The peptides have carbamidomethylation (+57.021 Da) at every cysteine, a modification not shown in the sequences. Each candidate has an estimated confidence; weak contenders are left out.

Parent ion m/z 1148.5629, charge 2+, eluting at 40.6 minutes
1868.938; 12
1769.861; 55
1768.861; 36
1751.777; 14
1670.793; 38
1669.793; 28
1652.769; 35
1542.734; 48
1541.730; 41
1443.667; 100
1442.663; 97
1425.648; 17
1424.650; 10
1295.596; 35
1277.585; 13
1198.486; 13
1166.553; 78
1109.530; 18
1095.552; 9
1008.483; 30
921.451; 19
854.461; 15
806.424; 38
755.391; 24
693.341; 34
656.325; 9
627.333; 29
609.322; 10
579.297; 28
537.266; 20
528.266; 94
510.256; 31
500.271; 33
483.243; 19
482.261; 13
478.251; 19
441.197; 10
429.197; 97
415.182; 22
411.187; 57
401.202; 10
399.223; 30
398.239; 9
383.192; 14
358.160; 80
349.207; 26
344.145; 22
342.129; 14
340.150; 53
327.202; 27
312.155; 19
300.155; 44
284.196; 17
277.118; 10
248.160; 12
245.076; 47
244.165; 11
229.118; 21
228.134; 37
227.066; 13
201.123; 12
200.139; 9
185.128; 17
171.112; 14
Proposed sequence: EDLAVVQVFEGTSDLNTETTK
Confidence: 99%
Runners-up: none
PTMs: none
Protein: A-type ATP synthase subunit B (atpB, O27035)
Residues: 54-74
Organism: Methanothermobacter thermautotrophicus
Precursor neutral mass: 2295.111 Da
Order not fixed by the main ion series: E1-D2, T20-K21
Marked peaks: {"internal-AV": 171.11, "internal-LA": 185.13, "internal-VQ-CO": 200.14, "internal-DL-CO": 201.12, "b2-H2O": 227.07, "internal-VQ": 228.13, "internal-DL": 229.12, "b2": 245.08, "y2": 248.16, "internal-FE": 277.12, "internal-LAV": 284.20, "internal-DLA": 300.16, "internal-VVQ": 327.20, "b3-H2O": 340.15, "y3": 349.21, "b3": 358.16, "internal-AVVQ": 398.24, "internal-DLAV": 399.22, "a4": 401.20, "b4-H2O": 411.19, "b4": 429.20, "y4": 478.25, "a5": 500.27, "b5-H2O": 510.26, "b5": 528.27, "y5": 579.30, "b6-H2O": 609.32, "b6": 627.33, "y6": 693.34, "b7": 755.39, "y7": 806.42, "b8": 854.46, "y8": 921.45, "y9": 1008.48, "y10": 1109.53, "y11": 1166.55, "y12-H2O": 1277.59, "y12": 1295.60, "y13-H2O": 1424.65, "y13-NH3": 1425.65, "y13": 1442.66, "y13 M+1": 1443.67, "y14": 1541.73, "y14 M+1": 1542.73, "y15-NH3": 1652.77, "y15": 1669.79, "y15 M+1": 1670.79, "y16": 1768.86, "y16 M+1": 1769.86}

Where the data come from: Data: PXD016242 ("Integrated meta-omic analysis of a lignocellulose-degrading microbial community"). The sample: organism: SEM1b microbial consortium (Ruminiclostridium thermocellum, Coprothermobacter proteolyticus, Methanothermobacter thermautotrophicus and others); material: cells from culture; medium: spruce cellulose medium; time: 18 h. Proteolysis was carried out with trypsin. The mass spectrometer used was Q Exactive, with HCD as the fragmentation method.